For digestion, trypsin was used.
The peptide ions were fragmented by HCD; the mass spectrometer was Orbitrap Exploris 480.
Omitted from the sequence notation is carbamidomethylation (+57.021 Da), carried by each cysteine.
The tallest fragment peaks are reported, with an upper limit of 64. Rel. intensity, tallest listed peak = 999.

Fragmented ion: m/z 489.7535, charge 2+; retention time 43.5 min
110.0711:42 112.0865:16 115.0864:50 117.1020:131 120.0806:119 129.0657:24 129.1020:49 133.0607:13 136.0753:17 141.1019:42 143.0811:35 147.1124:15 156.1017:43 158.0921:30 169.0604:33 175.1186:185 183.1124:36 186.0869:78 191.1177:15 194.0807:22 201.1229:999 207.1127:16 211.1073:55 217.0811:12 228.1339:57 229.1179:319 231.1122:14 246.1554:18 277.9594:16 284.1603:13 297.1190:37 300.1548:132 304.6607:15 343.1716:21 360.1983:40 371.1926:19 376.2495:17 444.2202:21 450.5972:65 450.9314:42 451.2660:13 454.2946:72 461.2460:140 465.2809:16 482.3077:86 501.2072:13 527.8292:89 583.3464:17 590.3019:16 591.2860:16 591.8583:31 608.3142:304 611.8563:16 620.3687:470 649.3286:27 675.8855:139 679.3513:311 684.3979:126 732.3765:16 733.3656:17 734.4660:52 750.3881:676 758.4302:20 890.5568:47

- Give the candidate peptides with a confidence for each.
  DIAAFTNAR
Est. probability: 0.99

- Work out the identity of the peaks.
  m/z 112.0865: immonium R-NH3
m/z 115.0864: internal-AA-CO
m/z 120.0806: immonium F
m/z 143.0811: internal-AA
m/z 158.0921: y1-NH3
m/z 175.1186: y1
m/z 186.0869: internal-NA
m/z 201.1229: a2
m/z 211.1073: b2-H2O
m/z 229.1179: b2
m/z 246.1554: y2
m/z 300.1548: b3
m/z 304.6607: y5++
m/z 343.1716: y3-NH3
m/z 360.1983: y3
m/z 371.1926: b4
m/z 444.2202: y4-NH3
m/z 461.2460: y4
m/z 590.3019: y5-H2O
m/z 591.2860: y5-NH3
m/z 608.3142: y5
m/z 679.3513: y6
m/z 732.3765: y7-H2O
m/z 750.3881: y7

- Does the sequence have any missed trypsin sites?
  No.

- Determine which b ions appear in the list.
  b2, b3 and b4.

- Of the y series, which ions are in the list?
  y1, y2, y3, y4, y5, y6 and y7.